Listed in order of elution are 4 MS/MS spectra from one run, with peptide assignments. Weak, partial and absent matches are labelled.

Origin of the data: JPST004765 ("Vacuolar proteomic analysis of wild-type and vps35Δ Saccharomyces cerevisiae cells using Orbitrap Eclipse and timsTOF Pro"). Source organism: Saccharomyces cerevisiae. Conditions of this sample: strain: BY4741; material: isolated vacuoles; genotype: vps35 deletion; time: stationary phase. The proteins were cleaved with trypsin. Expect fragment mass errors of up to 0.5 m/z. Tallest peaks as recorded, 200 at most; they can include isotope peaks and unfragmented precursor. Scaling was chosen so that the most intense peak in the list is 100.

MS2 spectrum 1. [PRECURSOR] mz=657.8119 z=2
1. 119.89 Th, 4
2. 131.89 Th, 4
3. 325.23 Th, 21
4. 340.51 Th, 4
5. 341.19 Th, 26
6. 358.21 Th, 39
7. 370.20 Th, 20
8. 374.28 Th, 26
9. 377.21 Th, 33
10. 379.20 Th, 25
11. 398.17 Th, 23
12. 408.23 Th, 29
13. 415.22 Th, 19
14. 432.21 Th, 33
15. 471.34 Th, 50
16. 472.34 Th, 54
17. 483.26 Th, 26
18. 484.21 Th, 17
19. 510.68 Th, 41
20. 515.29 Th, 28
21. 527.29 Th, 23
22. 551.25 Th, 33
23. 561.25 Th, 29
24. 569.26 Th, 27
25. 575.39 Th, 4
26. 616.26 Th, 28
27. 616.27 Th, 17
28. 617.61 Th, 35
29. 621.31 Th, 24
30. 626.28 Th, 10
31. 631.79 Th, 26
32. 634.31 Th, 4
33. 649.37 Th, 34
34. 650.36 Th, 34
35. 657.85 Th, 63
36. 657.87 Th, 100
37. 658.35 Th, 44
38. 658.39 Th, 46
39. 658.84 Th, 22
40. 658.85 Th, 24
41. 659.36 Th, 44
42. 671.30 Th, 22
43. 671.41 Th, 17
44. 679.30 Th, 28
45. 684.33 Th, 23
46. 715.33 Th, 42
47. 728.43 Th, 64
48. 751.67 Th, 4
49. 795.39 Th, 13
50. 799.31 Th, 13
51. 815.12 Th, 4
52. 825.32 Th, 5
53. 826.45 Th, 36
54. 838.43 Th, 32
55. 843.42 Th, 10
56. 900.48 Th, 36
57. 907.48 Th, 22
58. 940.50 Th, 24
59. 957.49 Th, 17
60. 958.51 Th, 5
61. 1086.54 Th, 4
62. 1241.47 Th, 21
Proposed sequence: EVEGGDGAEPQVK [very strong, 99%]
Molecular formula: C54H87N15O23
Calculated mass: 1313.6099 Da
Precursor neutral mass: 1313.609 Da
Order not fixed by the main ion series: E1-V2, Q11-K13
Matched peaks: 374.28 [y3], 471.34 [y4], 671.30 [y6], 728.43 [y7], 843.42 [y8], 900.48 [y9], 957.49 [y10], 1086.54 [y11], 358.21 [b3], 415.22 [b4], 472.34 [b5], 715.33 [b8], 825.32 [y8-H2O], 569.26 [b6-H2O], 626.28 [b7-H2O], 616.27 [a7], 826.45 [y8-NH3 or b9-H2O], 958.51 [y10 iso1]

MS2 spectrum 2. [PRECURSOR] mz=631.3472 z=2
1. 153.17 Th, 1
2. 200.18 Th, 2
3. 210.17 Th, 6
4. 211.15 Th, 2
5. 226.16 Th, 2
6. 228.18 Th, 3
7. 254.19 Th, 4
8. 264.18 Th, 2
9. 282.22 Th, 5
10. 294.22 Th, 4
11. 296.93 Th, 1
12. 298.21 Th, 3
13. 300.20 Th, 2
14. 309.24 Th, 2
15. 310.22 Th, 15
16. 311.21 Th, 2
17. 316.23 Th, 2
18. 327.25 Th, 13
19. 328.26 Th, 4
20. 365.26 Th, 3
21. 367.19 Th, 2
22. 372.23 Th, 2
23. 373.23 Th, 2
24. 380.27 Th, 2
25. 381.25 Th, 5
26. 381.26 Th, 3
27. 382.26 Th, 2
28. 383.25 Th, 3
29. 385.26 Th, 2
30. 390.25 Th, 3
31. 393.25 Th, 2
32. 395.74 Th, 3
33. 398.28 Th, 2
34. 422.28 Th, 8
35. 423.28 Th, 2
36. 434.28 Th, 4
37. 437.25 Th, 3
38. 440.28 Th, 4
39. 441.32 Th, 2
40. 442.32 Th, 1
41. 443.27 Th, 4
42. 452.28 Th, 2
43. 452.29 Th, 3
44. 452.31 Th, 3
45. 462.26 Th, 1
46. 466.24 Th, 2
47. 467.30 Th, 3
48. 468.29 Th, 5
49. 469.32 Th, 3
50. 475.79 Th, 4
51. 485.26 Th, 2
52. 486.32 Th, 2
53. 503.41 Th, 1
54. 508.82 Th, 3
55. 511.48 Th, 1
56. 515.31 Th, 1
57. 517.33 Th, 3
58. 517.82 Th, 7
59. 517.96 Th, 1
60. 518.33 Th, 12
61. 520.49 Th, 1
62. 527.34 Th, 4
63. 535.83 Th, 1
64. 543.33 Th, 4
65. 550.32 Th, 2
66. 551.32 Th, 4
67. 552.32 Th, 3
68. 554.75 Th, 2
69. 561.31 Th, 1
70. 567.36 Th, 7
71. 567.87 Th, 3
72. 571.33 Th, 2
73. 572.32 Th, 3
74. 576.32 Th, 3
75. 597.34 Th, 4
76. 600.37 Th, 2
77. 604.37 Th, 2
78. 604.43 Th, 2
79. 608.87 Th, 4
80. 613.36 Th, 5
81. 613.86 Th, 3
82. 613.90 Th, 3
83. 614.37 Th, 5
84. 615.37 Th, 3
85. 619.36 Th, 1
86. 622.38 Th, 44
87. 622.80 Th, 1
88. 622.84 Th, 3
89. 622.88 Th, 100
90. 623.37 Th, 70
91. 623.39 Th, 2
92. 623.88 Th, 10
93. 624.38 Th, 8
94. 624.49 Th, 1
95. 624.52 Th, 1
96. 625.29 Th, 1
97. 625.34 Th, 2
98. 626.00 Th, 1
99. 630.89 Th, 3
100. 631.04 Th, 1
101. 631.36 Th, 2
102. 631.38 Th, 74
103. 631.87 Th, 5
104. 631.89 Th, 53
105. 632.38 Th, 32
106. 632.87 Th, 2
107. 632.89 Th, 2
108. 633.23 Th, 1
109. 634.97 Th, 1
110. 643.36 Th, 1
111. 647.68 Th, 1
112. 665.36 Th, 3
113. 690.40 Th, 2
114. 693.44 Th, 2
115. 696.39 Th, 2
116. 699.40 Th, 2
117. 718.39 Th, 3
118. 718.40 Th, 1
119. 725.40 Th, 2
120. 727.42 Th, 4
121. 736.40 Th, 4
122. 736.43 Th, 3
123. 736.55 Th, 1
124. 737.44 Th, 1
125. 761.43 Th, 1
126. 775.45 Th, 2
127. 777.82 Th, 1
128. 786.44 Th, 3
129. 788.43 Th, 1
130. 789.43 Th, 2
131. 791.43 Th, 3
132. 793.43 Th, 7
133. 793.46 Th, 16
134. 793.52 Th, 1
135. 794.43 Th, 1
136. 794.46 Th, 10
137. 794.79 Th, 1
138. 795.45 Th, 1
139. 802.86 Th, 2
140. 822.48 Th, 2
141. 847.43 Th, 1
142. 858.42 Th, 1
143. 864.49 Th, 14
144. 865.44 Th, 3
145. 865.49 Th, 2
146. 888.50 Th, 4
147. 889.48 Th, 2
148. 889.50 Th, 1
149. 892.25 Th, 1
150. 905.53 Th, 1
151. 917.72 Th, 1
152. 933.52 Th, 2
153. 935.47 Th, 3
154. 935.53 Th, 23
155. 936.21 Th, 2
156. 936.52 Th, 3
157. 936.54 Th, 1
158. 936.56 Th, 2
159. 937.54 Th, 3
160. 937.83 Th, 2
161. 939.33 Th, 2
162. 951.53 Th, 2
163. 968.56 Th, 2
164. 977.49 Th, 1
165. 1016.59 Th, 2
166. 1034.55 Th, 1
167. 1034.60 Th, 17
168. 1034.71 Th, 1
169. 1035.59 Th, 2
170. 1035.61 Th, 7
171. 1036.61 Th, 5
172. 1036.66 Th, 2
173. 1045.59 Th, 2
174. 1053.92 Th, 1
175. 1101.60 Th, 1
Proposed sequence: QVVAAGK(cam)EGAFK [moderate, 75%]
Precursor neutral mass: 1260.680 Da
Matched peaks: 294.22 [y2], 365.26 [y3], 422.28 [y4], 551.32 [y5], 736.40 [y6], 793.46 [y7], 864.49 [y8], 935.53 [y9], 1034.60 [y10], 228.18 [b2], 327.25 [b3], 398.28 [b4], 718.39 [y6-H2O], 775.45 [y7-H2O], 210.17 [b2-H2O], 309.24 [b3-H2O], 310.22 [b3-NH3], 380.27 [b4-H2O], 381.25 [b4-NH3], 452.29 [b5-NH3], 693.44 [b7-H2O], 622.38 [prec-H2O²⁺], 423.28 [y4 iso1], 865.44 [y8 iso1]

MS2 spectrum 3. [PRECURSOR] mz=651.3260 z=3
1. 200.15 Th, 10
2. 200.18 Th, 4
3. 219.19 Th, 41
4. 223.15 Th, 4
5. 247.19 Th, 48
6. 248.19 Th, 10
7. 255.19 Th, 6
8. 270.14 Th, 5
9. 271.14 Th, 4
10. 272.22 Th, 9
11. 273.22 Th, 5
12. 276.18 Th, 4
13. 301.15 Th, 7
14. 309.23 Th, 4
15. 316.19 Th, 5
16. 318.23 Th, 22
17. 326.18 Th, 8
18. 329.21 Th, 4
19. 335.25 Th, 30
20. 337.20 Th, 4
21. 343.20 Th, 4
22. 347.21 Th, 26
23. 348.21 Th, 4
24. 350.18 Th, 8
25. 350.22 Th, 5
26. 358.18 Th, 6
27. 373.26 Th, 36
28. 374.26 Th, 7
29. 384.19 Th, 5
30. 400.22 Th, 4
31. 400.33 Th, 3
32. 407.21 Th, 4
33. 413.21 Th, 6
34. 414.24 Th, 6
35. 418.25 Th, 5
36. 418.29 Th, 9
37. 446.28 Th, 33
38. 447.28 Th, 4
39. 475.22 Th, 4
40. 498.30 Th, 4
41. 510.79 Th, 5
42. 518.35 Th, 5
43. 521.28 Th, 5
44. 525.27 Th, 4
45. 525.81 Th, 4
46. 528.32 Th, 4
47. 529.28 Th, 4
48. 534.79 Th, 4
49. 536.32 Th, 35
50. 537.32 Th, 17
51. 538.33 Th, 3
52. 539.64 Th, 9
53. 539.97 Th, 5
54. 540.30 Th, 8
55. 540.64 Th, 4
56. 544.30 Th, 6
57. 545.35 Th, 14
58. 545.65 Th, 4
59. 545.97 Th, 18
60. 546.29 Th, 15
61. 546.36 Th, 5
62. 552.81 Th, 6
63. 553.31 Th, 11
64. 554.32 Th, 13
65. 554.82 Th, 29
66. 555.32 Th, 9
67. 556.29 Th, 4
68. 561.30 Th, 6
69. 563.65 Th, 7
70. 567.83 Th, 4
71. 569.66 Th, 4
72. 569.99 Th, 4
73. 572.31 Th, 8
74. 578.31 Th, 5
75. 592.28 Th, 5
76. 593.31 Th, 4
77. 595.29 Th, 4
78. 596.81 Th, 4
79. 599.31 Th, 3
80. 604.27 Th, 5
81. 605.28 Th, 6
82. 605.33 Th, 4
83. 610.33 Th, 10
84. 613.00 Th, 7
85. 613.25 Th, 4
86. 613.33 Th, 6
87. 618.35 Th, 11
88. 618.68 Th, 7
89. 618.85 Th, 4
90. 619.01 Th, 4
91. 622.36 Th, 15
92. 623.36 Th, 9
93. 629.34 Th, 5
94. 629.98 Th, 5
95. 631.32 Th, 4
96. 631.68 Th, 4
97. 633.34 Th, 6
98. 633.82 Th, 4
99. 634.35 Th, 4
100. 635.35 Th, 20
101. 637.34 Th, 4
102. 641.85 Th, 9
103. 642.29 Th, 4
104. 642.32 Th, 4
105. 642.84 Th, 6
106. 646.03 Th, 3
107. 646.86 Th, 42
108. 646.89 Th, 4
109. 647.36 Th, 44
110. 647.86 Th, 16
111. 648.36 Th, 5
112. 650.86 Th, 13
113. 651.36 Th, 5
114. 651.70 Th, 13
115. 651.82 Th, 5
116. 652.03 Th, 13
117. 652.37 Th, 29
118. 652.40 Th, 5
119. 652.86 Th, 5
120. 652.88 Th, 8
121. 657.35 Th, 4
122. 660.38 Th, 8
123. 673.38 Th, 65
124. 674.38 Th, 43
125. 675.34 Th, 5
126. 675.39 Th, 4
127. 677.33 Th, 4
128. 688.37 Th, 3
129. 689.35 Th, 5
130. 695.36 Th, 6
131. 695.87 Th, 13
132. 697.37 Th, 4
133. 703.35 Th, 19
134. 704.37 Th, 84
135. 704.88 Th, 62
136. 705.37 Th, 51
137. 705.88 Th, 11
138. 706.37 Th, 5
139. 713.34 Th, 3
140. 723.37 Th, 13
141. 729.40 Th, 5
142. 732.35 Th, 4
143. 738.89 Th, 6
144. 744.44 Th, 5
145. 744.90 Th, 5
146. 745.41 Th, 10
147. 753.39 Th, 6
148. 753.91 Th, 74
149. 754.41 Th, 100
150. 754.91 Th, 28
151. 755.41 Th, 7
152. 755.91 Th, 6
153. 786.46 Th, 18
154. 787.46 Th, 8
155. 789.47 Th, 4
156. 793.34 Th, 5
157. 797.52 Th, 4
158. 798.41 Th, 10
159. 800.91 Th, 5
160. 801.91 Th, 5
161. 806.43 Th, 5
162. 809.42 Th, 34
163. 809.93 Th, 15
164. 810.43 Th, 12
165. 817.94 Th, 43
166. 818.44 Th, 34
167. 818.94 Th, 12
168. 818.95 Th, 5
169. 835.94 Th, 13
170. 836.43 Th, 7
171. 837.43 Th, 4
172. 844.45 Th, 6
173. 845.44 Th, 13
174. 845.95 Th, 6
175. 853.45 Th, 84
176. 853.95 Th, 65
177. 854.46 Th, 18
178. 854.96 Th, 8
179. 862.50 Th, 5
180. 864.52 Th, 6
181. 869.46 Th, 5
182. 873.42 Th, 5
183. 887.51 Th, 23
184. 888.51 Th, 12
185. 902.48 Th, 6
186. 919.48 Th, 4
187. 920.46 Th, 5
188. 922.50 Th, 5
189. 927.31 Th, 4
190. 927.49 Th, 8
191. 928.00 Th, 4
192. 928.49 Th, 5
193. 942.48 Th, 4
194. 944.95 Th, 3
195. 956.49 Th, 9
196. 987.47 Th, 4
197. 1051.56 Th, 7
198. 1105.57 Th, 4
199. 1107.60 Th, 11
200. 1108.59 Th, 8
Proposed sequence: VFAQVDGQGYTIHYTPR [weak, 50%] or VFAQVDGQGYTLHYTPR [weak, 50%]
Leucine and isoleucine cannot be told apart here.
Precursor neutral mass: 1950.956 Da
Matched peaks, assuming the first: 272.22 [y2], 373.26 [y3], 536.32 [y4], 673.38 [y5], 786.46 [y6], 887.51 [y7], 1107.60 [y9], 554.32 [y9²⁺], 646.86 [y11²⁺], 704.37 [y12²⁺], 753.91 [y13²⁺], 817.94 [y14²⁺], 853.45 [y15²⁺], 247.19 [b2], 318.23 [b3], 446.28 [b4], 545.35 [b5], 660.38 [b6], 845.44 [b8], 902.48 [b9], 219.19 [a2], 418.29 [a4], 618.35 [y10²⁺ or y16³⁺], 374.26 [y3 iso1], 447.28 [b4 iso1], 537.32 [y4 iso1], 787.46 [y6 iso1], 888.51 [y7 iso1], 1108.59 [y9 iso1]

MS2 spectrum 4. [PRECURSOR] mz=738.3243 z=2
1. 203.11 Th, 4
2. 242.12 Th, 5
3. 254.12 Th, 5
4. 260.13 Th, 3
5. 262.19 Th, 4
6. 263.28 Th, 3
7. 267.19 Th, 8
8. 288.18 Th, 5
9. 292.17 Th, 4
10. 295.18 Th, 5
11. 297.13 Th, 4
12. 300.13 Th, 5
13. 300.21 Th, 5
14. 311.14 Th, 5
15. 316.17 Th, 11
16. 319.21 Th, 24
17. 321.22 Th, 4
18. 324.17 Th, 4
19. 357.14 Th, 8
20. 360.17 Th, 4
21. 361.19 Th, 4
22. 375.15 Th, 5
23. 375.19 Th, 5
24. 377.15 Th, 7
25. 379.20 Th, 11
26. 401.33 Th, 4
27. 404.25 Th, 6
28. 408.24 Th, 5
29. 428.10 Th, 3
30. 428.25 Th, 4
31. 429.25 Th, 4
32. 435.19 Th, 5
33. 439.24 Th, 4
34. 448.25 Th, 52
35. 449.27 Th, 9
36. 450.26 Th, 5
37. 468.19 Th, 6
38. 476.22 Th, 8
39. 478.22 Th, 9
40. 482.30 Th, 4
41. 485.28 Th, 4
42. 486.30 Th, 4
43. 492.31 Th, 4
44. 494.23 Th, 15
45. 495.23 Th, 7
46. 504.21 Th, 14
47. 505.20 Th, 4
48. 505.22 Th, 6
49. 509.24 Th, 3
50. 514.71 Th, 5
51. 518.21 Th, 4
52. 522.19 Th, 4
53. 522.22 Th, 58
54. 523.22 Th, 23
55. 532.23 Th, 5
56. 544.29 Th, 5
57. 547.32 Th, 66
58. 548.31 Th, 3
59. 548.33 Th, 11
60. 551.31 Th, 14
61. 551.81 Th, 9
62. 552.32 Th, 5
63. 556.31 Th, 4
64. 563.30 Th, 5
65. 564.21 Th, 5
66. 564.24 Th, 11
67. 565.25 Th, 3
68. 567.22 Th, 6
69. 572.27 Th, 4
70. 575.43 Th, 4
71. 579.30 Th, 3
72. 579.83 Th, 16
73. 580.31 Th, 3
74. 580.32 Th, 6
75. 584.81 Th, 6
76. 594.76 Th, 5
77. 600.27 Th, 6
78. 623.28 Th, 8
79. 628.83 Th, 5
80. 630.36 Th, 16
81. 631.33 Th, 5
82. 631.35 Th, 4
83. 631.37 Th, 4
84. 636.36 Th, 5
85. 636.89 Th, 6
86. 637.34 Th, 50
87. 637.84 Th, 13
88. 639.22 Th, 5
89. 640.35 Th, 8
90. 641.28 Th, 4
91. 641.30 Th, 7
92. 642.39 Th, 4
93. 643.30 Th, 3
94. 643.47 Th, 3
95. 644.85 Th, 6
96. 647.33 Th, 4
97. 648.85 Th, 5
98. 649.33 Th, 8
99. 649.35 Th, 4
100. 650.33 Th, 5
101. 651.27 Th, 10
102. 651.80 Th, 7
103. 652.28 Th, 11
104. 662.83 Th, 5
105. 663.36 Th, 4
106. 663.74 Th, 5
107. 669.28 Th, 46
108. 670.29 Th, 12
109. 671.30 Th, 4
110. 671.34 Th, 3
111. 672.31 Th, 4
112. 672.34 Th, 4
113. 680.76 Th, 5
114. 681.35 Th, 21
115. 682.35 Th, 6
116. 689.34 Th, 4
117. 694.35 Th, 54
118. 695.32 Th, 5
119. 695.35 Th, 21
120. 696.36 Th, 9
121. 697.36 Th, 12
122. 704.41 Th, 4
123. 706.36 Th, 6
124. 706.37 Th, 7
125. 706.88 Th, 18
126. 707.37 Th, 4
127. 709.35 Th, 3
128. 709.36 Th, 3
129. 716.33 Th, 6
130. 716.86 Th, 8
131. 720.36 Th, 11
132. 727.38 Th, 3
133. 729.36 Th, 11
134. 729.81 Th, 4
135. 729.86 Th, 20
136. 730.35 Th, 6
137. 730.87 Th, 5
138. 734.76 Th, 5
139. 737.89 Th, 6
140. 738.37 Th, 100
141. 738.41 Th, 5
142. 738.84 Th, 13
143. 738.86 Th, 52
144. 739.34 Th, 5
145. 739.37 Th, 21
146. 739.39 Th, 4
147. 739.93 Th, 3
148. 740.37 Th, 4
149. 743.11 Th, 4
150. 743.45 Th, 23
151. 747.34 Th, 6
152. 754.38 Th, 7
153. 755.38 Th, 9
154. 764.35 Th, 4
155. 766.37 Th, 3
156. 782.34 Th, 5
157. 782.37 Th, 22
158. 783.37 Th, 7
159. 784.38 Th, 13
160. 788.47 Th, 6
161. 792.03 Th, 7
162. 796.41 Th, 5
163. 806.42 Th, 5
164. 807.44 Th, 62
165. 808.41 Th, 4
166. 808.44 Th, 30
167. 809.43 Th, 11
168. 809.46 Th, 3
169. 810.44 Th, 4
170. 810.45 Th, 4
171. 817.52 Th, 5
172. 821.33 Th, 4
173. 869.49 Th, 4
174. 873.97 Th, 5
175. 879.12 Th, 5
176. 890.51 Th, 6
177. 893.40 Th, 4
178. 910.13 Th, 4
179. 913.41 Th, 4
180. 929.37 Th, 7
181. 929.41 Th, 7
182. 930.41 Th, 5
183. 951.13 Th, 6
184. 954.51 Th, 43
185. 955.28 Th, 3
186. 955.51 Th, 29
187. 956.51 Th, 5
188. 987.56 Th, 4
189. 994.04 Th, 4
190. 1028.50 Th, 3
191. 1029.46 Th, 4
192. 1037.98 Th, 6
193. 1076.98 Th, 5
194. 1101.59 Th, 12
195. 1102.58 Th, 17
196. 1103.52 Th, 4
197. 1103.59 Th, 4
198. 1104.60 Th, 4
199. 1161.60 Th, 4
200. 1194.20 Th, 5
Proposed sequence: DSN(deam)GFFLM(ox)VEGSR [strong, 95%]
Molecular formula: C63H94N16O23S
Calculated mass: 1474.6398 Da
Precursor neutral mass: 1474.634 Da
Order not fixed by the main ion series: D1-S2, S12-R13
Matched peaks: 262.19 [y2], 319.21 [y3], 448.25 [y4], 547.32 [y5], 694.35 [y6], 807.44 [y7], 404.25 [y7²⁺], 954.51 [y8], 1101.59 [y9], 551.31 [y9²⁺], 579.83 [y10²⁺], 637.34 [y11²⁺], 203.11 [b2], 375.19 [b4], 522.22 [b5], 669.28 [b6], 782.37 [b7], 929.41 [b8], 1028.50 [b9], 300.21 [b3-H2O], 357.14 [b4-H2O], 504.21 [b5-H2O], 651.27 [b6-H2O], 652.28 [b6-NH3], 764.35 [b7-H2O], 494.23 [a5], 729.36 [prec-H2O²⁺], 449.27 [y4 iso1], 523.22 [b5 iso1], 548.31 [y5 iso1], 670.29 [b6 iso1], 695.32 [y6 iso1], 783.37 [b7 iso1], 808.41 [y7 iso1], 930.41 [b8 iso1]